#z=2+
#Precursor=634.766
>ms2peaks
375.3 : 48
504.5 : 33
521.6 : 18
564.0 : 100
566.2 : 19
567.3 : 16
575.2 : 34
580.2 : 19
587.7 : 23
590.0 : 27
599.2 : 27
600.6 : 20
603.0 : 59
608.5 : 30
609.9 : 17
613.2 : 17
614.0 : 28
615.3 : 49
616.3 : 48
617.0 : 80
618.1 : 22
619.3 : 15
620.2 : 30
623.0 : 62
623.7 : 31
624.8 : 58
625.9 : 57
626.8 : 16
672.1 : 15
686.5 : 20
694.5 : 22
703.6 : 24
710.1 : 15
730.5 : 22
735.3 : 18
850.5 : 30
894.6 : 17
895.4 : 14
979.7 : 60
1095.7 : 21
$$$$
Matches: {"AAM[Oxidation]EM[Oxidation]QAEAER": "secure, 99%"}
Mods: oxidation on M3 and oxidation on M5
Theoretical neutral mass: 1267.5173 Da
Share of listed intensity explained: 28%
Bond coverage: 7 of 10
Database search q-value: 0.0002
Neutral mass: 1267.517 Da
Residues the ladder does not order: A9-R11
Fragment ions:
- 375.3: y3
- 504.5: y4
- 564.0: y9^2
- 686.5: y6-17
- 694.5: b6
- 703.6: y6
- 850.5: y7
- 894.6: b8
- 979.7: y8

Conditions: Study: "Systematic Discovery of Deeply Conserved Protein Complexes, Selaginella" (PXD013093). Organism: Selaginella moellendorffii. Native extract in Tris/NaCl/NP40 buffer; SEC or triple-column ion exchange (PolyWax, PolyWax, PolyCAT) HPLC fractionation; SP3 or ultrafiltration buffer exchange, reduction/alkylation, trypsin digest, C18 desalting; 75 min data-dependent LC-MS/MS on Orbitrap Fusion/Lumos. Sample conditions: run type: fraction series; material: green tissue; extract: native protein extract, size exclusion chromatography; fraction: SEC fraction 03. Digest: trypsin. The data come from Orbitrap Fusion Lumos. Fragment masses are of low resolution, good to about 0.5 m/z.